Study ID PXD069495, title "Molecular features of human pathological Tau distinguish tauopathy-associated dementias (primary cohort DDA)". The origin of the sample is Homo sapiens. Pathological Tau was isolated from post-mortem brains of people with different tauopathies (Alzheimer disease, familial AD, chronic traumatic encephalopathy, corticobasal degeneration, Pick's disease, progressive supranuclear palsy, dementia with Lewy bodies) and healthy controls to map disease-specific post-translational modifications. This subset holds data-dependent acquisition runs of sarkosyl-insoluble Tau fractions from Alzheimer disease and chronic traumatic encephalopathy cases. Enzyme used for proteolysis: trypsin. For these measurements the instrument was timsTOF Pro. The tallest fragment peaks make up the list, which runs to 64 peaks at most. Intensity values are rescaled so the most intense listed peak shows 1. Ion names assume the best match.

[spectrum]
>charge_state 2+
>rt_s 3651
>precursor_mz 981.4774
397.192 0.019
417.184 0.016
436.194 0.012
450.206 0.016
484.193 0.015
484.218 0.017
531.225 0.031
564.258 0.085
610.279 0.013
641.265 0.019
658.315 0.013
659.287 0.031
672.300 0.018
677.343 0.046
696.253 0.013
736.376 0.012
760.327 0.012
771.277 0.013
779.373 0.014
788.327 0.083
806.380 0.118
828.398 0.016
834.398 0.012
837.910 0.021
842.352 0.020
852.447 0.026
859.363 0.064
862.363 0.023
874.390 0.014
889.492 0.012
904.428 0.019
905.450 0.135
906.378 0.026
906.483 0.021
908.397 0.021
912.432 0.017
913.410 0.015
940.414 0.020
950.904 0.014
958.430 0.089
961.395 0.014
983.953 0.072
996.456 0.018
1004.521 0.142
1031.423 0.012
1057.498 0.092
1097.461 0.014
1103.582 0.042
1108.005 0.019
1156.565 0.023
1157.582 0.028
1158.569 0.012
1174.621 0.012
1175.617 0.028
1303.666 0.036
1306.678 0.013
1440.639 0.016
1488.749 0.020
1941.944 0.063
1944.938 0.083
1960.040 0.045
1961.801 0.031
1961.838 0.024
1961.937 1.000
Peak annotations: 417.184: b(4)+ | 436.194: y(3)+ | 531.225: b(6)+ | 564.258: y(4)+ | 641.265: b(7)-H2O+ | 659.287: b(7)+ | 677.343: y(5)+ | 736.376: y(13)-NH3++ | 760.327: a(8)+ | 788.327: b(8)+ | 806.380: y(6)+ | 837.910: y(15)++ | 842.352: b(9)-NH3+ | 859.363: b(9)+ | 905.450: y(7)+ | 940.414: b(10)-H2O+ | 958.430: b(10)+ | 1004.521: y(8)+ | 1057.498: b(11)+ | 1103.582: y(9)+ | 1156.565: b(12)+ | 1157.582: y(10)-NH3+ | 1174.621: y(10)+ | 1303.666: y(11)+ | 1488.749: y(13)+ | 1961.937: precursor+
Proposed sequence: VGMEGGQEAVVVELQC(pam)SR - 99%
Modifications: propionamide on C16
Molecular formula: C80H136N24O29S2
Precursor error: +2.9 ppm
Cleavages seen: 13 of 17
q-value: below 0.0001
Protein match: Protein mono-ADP-ribosyltransferase PARP4 (PARP4, Q9UKK3)
Protein positions: 160-177
Observed mass: 1960.940 Da